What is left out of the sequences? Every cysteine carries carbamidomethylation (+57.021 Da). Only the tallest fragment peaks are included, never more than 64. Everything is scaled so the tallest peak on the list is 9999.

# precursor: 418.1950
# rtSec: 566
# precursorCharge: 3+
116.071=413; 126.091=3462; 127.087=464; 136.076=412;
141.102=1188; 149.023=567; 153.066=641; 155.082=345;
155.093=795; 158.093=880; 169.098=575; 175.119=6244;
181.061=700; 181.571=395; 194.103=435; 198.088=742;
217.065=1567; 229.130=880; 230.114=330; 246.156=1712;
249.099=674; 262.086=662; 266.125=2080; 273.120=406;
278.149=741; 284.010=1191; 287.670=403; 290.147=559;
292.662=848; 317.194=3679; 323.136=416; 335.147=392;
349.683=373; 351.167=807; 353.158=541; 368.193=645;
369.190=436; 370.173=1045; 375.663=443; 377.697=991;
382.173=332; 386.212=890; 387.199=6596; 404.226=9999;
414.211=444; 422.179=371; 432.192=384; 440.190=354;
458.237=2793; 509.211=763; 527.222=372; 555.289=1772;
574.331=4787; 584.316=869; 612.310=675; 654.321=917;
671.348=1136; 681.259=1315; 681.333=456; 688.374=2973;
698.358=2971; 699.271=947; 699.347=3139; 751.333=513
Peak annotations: 175.119 y1+, 290.147 y2+, 387.199 y3+, 194.103 y3++, 458.237 y4+, 555.289 y5+, 278.149 y5++, 612.310 y6+, 266.125 b2+, 353.158 b3+, 440.190 b4+, 527.222 b5+, 158.093 y1-NH3+, 273.120 y2-NH3+, 369.190 y3-H2O+, 370.173 y3-NH3+, 249.099 b2-NH3+, 335.147 b3-H2O+, 422.179 b4-H2O+, 509.211 b5-H2O+, 681.259 b7-NH3+
Ranked matches:
- HQSSSNGPAPDR, probability 99%
Modifications: none
Formula: C49H77N19O20
Monoisotopic mass: 1251.5592 Da
Error: +3.1 ppm
Matched intensity: 34%
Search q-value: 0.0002
Source protein: Acetyl-CoA carboxylase (ACC1, Q00955)
Protein positions: 1200-1211
Protein's organism: Saccharomyces cerevisiae

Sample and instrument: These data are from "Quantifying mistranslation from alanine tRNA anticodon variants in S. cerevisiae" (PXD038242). The sample derives from Saccharomyces cerevisiae. Recorded for this sample: material: cells; medium: medium lacking leucine and uracil. For digestion, trypsin was used. Spectra were acquired by HCD fragmentation; the instrument was Orbitrap Eclipse.